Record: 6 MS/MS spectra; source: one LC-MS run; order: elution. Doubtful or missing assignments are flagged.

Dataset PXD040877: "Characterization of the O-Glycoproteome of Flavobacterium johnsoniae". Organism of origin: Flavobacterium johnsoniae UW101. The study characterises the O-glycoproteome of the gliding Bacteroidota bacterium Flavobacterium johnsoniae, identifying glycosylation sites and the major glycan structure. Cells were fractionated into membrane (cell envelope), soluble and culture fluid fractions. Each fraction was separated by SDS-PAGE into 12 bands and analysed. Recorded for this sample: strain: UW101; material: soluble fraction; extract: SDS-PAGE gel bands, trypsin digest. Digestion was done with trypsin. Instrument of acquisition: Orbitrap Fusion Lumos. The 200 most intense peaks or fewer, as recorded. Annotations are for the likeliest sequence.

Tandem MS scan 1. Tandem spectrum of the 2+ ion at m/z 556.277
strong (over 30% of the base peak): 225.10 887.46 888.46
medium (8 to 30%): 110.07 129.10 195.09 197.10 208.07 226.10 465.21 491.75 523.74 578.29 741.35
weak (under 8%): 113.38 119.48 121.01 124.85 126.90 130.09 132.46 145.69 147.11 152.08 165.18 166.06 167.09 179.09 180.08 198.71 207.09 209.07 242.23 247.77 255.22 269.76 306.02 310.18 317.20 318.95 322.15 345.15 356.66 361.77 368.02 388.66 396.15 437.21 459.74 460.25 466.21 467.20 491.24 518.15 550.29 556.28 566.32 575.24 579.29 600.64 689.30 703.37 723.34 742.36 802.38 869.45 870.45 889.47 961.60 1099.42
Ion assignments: y1 +K = 147.11, y2 +Y = 310.18, y4 +E[+14.0157]L = 566.32, y5 +H = 703.37, y7 +PS = 887.46, b2 +SH = 225.10, b3 +P = 322.15, b6 +SHE[+14.0157] = 689.30, b6++ = 345.15, b7 +L = 802.38, y1-H2O = 129.10, y1-NH3 = 130.09, y7-H2O = 869.45, b2-H2O = 207.09, a2 = 197.10, p++ = 556.28, int PSHE[+14.0157] = 465.21, int PSHE[+14.0157]L = 578.29, int PSHE[+14.0157]LY = 741.35, imm. H = 110.07, b2 M+1 = 226.10, int PSHE[+14.0157] M+1 = 466.21, int PSHE[+14.0157]L M+1 = 579.29, int PSHE[+14.0157]LY M+1 = 742.36, y7-H2O M+1 = 870.45, y7 M+1 = 888.46, y7 M+2 = 889.47
Best hit: SHPSHE[+14.0157]LYK - probable
Matched intensity: 68%
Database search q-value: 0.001
Order not shown by the fragments: S1-H2

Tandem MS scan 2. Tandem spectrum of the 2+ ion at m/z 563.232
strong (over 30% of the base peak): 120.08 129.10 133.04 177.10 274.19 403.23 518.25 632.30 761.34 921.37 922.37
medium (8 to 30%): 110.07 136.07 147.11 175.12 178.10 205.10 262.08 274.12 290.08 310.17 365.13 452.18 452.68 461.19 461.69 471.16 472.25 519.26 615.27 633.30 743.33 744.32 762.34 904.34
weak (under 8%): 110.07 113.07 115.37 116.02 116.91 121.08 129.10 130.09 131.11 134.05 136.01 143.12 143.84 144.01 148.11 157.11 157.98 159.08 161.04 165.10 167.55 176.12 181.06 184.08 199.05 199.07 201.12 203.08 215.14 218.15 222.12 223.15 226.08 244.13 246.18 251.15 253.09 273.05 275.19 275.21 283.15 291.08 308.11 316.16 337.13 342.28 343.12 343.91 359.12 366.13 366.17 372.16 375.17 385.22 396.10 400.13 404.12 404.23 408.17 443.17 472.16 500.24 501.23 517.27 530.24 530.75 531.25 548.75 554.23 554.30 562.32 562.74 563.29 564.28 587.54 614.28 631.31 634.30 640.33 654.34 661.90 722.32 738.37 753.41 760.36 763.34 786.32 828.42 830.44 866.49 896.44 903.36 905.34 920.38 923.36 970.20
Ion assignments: y1 +R = 175.12, y2 +V = 274.19, y3 +E = 403.23, y4 +N[+0.9840] = 518.25, y5 +N = 632.30, y6 +E = 761.34, y7 +C[+57.0215] = 921.37, y7++ = 461.19, b2 +GF = 205.10, b3 +C[+57.0215] = 365.13, y1-H2O = 157.11, y3-H2O = 385.22, y4-H2O = 500.24, y4-NH3 = 501.23, y5-H2O = 614.28, y5-NH3 = 615.27, y6-H2O = 743.33, y7-H2O = 903.36, y7-NH3 = 904.34, y7-H2O++ = 452.18, a2 = 177.10, a3 = 337.13, p-H2O++ = 554.23, int C[+57.0215]E-CO = 262.08, int C[+57.0215]E = 290.08, int FC[+57.0215] = 308.11, int ENN[+0.9840] = 359.12, int C[+57.0215]EN = 404.12, imm. F = 120.08, imm. C(cam) = 133.04, imm. F M+1 = 121.08, imm. C(cam) M+1 = 134.05, y1 M+1 = 176.12, a2 M+1 = 178.10, y2 M+1 = 275.19, int C[+57.0215]E M+1 = 291.08, b3 M+1 = 366.13, y3 M+1 = 404.23, y7-H2O++ M+1 = 452.68, y7++ M+1 = 461.69, y4 M+1 = 519.26, y5 M+1 = 633.30, y5 M+2 = 634.30, y6 M+1 = 762.34, y6 M+2 = 763.34, y7-NH3 M+1 = 905.34, y7 M+1 = 922.37
Best hit: GFC[+57.0215]ENN[+0.9840]EVR - probable
Matched intensity: 72%
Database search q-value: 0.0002
Order not shown by the fragments: G1-F2

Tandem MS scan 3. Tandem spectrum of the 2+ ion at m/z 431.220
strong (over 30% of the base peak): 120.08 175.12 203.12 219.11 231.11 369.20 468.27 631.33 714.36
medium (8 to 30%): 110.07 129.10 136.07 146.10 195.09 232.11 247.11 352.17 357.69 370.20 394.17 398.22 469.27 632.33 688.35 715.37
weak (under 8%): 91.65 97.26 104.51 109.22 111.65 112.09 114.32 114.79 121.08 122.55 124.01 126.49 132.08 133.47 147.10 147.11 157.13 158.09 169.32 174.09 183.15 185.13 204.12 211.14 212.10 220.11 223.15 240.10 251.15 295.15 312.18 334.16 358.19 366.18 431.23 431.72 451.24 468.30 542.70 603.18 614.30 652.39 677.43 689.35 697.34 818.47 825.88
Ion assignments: y1 +R = 175.12, y2 +H = 312.18, y3 +G = 369.20, y4 +V = 468.27, y5 +Y = 631.33, y6 +G = 688.35, b1 +[+26.0157]-F = 174.09, b2 +G = 231.11, b3 +Y = 394.17, y1-NH3 = 158.09, y2-NH3 = 295.15, y3-NH3 = 352.17, y4-NH3 = 451.24, y5-NH3 = 614.30, a1 = 146.10, a2 = 203.12, a3 = 366.18, int GH = 195.09, imm. H = 110.07, imm. R-NH3 = 112.09, imm. F = 120.08, imm. Y = 136.07, imm. F M+1 = 121.08, a1 M+1 = 147.10, a2 M+1 = 204.12, b2 M+1 = 232.11, y3 M+1 = 370.20, y4 M+1 = 469.27, y5 M+1 = 632.33, y6 M+1 = 689.35
Best hit: [+26.0157]-FGYVGHR - possible

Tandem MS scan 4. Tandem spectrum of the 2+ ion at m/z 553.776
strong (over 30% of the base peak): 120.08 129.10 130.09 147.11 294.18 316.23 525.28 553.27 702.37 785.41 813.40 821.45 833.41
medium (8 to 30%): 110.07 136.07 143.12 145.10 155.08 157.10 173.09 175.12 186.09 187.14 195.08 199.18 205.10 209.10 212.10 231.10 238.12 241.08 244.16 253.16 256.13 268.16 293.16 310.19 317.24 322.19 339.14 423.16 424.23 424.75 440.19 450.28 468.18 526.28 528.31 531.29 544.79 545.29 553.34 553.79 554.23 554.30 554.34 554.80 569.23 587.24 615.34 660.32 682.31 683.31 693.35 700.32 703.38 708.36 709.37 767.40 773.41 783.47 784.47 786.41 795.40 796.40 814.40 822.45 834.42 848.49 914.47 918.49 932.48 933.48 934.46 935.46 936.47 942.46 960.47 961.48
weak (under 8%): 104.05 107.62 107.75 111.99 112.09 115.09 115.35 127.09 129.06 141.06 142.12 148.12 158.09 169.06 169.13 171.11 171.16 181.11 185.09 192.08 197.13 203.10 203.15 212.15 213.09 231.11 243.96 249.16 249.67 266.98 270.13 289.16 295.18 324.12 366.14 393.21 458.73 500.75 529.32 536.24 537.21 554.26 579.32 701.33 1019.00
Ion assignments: y1 +R[+28.0313] = 203.15, y2 +I = 316.23, y4 +PD = 528.31, y5 +S = 615.34, y6 +S = 702.37, y7 +M = 833.41, y8 +T = 934.46, b2 +AT = 173.09, y8-H2O++ = 458.73, b2-H2O = 155.08, b3-H2O = 256.13, a2 = 145.10, imm. M = 104.05, y2 M+1 = 317.24, y4 M+1 = 529.32, y6 M+1 = 703.38, y7 M+1 = 834.42, y8 M+1 = 935.46
Best hit: ATTMSSPDIR[+28.0313] - likely

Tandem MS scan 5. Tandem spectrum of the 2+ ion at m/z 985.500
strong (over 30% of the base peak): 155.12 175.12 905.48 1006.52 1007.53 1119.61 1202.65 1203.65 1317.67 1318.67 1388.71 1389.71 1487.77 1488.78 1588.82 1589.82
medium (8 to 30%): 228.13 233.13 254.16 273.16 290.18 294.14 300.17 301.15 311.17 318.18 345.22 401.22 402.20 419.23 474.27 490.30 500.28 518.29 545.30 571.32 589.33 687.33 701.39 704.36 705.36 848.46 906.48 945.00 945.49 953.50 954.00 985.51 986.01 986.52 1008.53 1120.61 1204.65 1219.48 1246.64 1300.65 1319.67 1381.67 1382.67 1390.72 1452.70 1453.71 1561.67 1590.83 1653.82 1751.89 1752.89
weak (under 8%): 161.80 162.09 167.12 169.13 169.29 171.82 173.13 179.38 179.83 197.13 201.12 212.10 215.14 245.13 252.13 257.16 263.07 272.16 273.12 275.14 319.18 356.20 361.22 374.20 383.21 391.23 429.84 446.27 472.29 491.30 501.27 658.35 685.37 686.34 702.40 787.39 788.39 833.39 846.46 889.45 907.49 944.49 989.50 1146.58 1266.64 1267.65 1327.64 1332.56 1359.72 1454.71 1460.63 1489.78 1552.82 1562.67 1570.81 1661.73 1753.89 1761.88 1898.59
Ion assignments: y1 +R = 175.12, y3 +AV = 345.22, y4 +E = 474.27, y5 +A = 545.30, y7 +GV = 701.39, y8 +F = 848.46, y9 +G = 905.48, y10 +T = 1006.52, y11 +I = 1119.61, y12 +M[+15.9949] = 1266.64, y13 +D = 1381.67, y14 +A = 1452.70, b1 +[+26.0157]-K = 155.12, b2 +Y = 318.18, b3 +T = 419.23, b4 +V = 518.29, b5 +A = 589.33, b6 +D = 704.36, y2-NH3 = 257.16, y10-NH3 = 989.50, y12-CH4SO = 1202.65, y13-CH4SO = 1317.67, y14-CH4SO = 1388.71, y15-CH4SO = 1487.77, y16-CH4SO = 1588.82, y17-CH4SO = 1751.89, b2-H2O = 300.17, b2-NH3 = 301.15, b3-H2O = 401.22, b3-NH3 = 402.20, b4-H2O = 500.28, b4-NH3 = 501.27, b5-H2O = 571.32, b6-H2O = 686.34, b6-NH3 = 687.33, b7-CH4SO = 787.39, b7-H2O = 833.39, a2 = 290.18, a3 = 391.23, a4 = 490.30, p-CH4SO++ = 953.50, p++ = 985.51, int TV-CO = 173.13, int IT-H2O = 197.13, int TV = 201.12, int IT = 215.14, int GVA = 228.13, int DM[+15.9949] = 263.07, int TVA = 272.16, b2 M+1 = 319.18, a4 M+1 = 491.30, y7 M+1 = 702.40, b6 M+1 = 705.36, b7-CH4SO M+1 = 788.39, y9 M+1 = 906.48, y9 M+2 = 907.49, p-CH4SO++ M+1 = 954.00, p++ M+1 = 986.01, p++ M+2 = 986.52, y10 M+1 = 1007.53, y10 M+2 = 1008.53, y11 M+1 = 1120.61, y12-CH4SO M+1 = 1203.65, y12-CH4SO M+2 = 1204.65, y12 M+1 = 1267.65, y13-CH4SO M+1 = 1318.67, y13-CH4SO M+2 = 1319.67, y13 M+1 = 1382.67, y14-CH4SO M+1 = 1389.71, y14-CH4SO M+2 = 1390.72, y14 M+1 = 1453.71, y14 M+2 = 1454.71, y15-CH4SO M+1 = 1488.78, y15-CH4SO M+2 = 1489.78, y16-CH4SO M+1 = 1589.82, y16-CH4SO M+2 = 1590.83, y17-CH4SO M+1 = 1752.89, y17-CH4SO M+2 = 1753.89
Best hit: [+26.0157]-KYTVADM[+15.9949]ITGFGVAEAVR - probable
Matched intensity: 84%
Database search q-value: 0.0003
Order not shown by the fragments: G12-V13, A16-V17

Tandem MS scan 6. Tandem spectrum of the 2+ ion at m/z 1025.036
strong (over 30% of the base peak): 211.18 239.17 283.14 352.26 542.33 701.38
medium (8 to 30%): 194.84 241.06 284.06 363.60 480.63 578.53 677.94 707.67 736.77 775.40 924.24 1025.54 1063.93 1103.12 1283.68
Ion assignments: y5 = 542.33, b2 +[+26.0157]-IV = 239.17, b3 +I = 352.26, b6 +FSD = 701.38, a2 = 211.18, int APN = 283.14
Best hit: [+26.0157]-IVIFSDLAEQMYAPNAIK - possible